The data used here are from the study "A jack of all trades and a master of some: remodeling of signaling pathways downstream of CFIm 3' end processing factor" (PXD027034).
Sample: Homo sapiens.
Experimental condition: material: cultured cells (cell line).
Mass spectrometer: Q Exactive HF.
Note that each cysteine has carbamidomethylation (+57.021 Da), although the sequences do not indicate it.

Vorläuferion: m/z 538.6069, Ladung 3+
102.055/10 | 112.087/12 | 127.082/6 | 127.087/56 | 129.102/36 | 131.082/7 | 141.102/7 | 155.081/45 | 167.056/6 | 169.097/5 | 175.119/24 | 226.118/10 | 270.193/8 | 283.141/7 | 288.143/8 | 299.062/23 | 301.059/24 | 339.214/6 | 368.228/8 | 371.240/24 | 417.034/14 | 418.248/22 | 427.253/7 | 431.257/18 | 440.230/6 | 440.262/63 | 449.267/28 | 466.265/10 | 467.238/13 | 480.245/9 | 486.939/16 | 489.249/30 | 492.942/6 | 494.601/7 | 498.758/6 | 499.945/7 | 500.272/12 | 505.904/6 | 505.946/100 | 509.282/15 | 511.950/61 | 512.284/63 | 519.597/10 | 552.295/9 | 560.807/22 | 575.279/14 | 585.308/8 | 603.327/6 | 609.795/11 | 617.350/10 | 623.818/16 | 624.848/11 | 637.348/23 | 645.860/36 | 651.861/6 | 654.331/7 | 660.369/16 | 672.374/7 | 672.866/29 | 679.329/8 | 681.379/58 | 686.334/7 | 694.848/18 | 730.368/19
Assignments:
  175.12 y1
  585.31 y5
  609.80 y10++
  694.85 y12++
  730.37 y13++
  519.60 y14+++
  155.08 b2
  226.12 b3
  283.14 b4
  440.23 y4-NH3
  654.33 y6-H3PO4
  560.81 y10-H3PO4++
  617.35 y11-H3PO4++
  645.86 y12-H3PO4++
  686.33 y12-NH3++
  681.38 y13-H3PO4++
  466.27 b10-H3PO4++
  127.09 a2
  505.95 parent-H3PO4+++
  112.09 immonium R-NH3
Best candidate: GPAGLGPRRS[Phospho]QQGPR
Confidence: very high, 99%
Chemical formula: C63H109N26O22P
Monoisotopic mass: 1612.7947 Da
Mass error: +2.6 ppm
Matched intensity: 40%